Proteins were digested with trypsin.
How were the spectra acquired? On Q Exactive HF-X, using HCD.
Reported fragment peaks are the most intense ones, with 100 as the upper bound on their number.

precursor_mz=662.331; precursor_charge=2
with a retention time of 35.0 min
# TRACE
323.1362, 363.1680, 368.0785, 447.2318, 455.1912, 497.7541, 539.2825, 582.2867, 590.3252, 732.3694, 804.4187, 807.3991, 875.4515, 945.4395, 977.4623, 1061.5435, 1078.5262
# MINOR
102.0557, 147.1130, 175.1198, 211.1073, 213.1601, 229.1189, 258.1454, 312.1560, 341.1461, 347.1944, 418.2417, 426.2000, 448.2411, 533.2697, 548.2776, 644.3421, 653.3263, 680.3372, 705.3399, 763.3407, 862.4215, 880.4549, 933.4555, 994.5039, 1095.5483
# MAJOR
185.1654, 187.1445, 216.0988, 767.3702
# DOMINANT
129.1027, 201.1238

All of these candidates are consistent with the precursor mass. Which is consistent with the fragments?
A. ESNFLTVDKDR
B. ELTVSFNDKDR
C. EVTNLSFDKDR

C fits best.

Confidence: 99%
Peak annotations:
mz,ion
175.1198,y1
418.2417,y3
533.2697,y4
680.3372,y5
767.3702,y6
880.4549,y7
994.5039,y8
497.7541,y8++
1095.5483,y9
548.2776,y9++
229.1189,b2
1078.5262,y9-NH3
211.1073,b2-H2O
312.1560,b3-H2O
426.2000,b4-H2O
539.2825,b5-H2O
102.0557,a1
201.1238,a2
653.3263,p-H2O++
216.0988,internal-TN